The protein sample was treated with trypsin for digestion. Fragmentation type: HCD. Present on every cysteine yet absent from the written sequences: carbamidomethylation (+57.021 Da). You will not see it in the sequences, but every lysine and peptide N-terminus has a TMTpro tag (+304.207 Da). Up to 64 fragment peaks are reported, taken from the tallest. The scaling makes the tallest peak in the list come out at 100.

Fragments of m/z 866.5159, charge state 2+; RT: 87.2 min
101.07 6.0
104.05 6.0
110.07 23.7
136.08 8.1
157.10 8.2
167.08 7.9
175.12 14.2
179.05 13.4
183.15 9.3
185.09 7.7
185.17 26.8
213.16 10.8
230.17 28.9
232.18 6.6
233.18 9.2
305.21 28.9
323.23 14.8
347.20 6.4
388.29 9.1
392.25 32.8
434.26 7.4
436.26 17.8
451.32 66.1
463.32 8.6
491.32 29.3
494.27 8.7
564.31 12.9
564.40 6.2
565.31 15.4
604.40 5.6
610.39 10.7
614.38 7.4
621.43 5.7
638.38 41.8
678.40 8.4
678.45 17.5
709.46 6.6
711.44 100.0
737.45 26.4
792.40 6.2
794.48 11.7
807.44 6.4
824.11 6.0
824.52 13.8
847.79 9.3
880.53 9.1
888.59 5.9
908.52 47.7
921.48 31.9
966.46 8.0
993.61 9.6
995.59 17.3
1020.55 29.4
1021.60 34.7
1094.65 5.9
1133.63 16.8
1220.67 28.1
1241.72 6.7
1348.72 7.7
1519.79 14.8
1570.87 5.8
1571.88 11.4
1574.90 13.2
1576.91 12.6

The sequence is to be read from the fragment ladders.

The uncharged mass of the precursor at m/z 866.5159 (2+) is 1731.017 Da.

Reading from the C-terminal end, the y series starts at water plus a proton (19.018):
y1 451.32: +432.30 = K(+304.21)
y2 614.38: +163.06 = Y
y3 711.44: +97.06 = P
y4 824.52: +113.08 = L/I
y6 995.59: +171.07 = a gap (could be G + N, in either order)
y7 1094.65: +99.06 = V
y8 1241.72: +147.07 = F
Last y ion to MH+: 490.30 = a gap (could be W, or S + V, after taking off the terminal +304.21, in either order)

b series, read from the N-terminus, beginning at a proton (1.007):
b1 392.25: +391.24 = S with the terminal +304.21
b2 491.32: +99.07 = V
b3 638.38: +147.06 = F
b4 737.45: +99.07 = V
b5 794.48: +57.03 = G
b6 908.52: +114.04 = N
b7 1021.60: +113.08 = L/I
MH+ less water exceeds the last b ion by 692.41, corresponding to unidentified residues

So the match is SVFVGNLPYK, and its mass works out to 1731.022 Da. The steps do not tell L from I, so the letters chosen there are not shown by the ladders.

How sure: secure, 99%
Peak assignments: 711.44 y3, 451.32 y1, 908.52 b6, 638.38 b3, 1021.60 b7, 392.25 b1, 491.32 b2, 305.21 tag ion, 737.45 b4, 995.59 y6, 824.52 y4, 794.48 b5, 610.39 a3, 993.61 a7, 880.53 a6, 463.32 a2, 157.10 VG internal, 136.08 Imm-Y, 614.38 y2, 1241.72 y8, 709.46 a4, 1094.65 y7